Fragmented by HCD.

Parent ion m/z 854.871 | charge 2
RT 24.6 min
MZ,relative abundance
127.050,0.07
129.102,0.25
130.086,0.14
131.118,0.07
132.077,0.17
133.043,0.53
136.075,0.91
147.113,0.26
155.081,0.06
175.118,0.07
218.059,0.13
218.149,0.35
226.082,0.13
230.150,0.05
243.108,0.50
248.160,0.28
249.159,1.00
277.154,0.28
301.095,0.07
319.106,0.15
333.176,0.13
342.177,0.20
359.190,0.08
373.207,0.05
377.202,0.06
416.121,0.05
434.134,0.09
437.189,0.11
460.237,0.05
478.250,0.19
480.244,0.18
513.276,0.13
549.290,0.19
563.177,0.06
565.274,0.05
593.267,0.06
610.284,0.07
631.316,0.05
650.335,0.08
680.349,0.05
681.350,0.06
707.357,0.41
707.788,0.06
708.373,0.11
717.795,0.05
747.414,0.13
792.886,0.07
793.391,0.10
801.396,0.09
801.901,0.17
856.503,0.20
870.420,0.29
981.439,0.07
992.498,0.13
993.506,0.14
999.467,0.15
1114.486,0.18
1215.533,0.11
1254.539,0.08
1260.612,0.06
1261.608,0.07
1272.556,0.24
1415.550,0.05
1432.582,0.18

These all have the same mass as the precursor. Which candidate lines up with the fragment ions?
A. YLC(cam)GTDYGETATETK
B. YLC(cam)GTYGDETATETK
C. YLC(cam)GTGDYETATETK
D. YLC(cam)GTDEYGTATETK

(D)
Matched b and y ions by option: 13 for A, 12 for B, 12 for C and 15 for D.

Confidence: 99%
Annotated peaks:
147.113,y1
248.160,y2
377.202,y3
478.250,y4
549.290,y5
650.335,y6
707.357,y7
870.420,y8
999.467,y9
1114.486,y10
1215.533,y11
1272.556,y12
1432.582,y13
277.154,b2
437.189,b3
129.102,y1-18
130.086,y1-17
230.150,y2-18
359.190,y3-18
460.237,y4-18
1254.539,y12-18
1415.550,y13-17
707.788,y13-18^2
249.159,a2
218.059,int(C(cam)G)
301.095,int(C(cam)GT-18)
319.106,int(C(cam)GT)
434.134,int(C(cam)GTD)
133.043,imm. C(cam)
136.075,imm. Y